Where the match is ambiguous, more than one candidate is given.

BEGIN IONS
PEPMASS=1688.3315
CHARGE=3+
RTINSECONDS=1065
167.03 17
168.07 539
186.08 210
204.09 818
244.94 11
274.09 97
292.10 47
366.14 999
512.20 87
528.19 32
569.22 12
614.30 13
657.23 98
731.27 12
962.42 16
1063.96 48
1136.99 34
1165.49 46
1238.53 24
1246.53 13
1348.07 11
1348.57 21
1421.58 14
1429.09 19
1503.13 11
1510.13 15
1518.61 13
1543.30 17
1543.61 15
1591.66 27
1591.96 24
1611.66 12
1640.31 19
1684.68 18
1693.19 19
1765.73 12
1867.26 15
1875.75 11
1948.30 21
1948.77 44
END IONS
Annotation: -
Ranked matches: unidentified

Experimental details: The enzyme used for digestion was trypsin. Note that fragmentation was by HCD.